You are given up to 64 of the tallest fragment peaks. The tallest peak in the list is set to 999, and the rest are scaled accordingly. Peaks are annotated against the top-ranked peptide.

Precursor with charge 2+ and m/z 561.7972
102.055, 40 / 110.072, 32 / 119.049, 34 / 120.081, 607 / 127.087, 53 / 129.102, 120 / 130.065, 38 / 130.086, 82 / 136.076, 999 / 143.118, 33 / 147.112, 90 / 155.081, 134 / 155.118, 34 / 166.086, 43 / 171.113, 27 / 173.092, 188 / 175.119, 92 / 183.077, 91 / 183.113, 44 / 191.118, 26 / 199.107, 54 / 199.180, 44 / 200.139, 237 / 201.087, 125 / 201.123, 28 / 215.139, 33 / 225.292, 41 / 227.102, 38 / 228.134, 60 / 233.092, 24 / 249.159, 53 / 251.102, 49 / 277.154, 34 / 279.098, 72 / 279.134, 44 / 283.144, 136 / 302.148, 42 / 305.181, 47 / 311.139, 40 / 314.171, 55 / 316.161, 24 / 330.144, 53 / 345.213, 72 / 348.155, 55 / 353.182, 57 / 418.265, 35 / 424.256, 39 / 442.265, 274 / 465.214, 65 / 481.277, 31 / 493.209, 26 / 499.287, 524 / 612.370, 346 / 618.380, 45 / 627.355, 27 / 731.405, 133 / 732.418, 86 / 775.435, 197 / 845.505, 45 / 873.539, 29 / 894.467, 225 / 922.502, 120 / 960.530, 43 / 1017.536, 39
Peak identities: 147.112 y1 +K, 345.213 y3 +PT, 442.265 y4 +P, 499.287 y5 +G, 612.370 y6 +L, 775.435 y7 +Y, 922.502 y8 +F, 201.087 b2 +EA, 348.155 b3 +F, 129.102 y1-H2O, 130.086 y1-NH3, 424.256 y4-H2O, 481.277 y5-H2O, 183.077 b2-H2O, 330.144 b3-H2O, 493.209 b4-H2O, 102.055 a1, 173.092 a2, 127.087 int(GP-CO), 143.118 int(LG-CO), 155.081 int(GP), 171.113 int(LG), 199.107 int(PT), 249.159 int(YL-CO), 277.154 int(YL), 283.144 int(FY-CO), 311.139 int(FY), 353.182 int(GPPT), 120.081 imm(F), 136.076 imm(Y)
ID: EAFYLGPPTK - confident
Mods: none
Molecular formula: C54H79N11O15
Calculated monoisotopic mass: 1121.5757 Da
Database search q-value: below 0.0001
Measured neutral mass: 1121.580 Da
Order not shown by the fragments: E1-A2, P8-T9

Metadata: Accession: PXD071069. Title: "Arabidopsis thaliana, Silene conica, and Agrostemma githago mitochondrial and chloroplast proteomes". The study asks how loss of mitochondrial tRNA and ribosomal protein genes has reshaped the mitochondrial translation machinery, by comparing proteomes of purified mitochondria, purified chloroplasts and total leaf tissue across flowering plants with different mitochondrial gene content. Two biological replicates were taken per species and sample type. This subset holds the Arabidopsis thaliana purified chloroplast replicates. Experimental condition: organism: Arabidopsis thaliana; strain: Col-0; material: purified chloroplasts from rosette leaves; time: about 9 weeks after sowing; medium: potting mix, short day (10 h light); extract: PreOmics iST lysis, S-trap tryptic digest. Proteins were cut into peptides with trypsin. Instrument used: Q Exactive HF. Fragmentation used: HCD.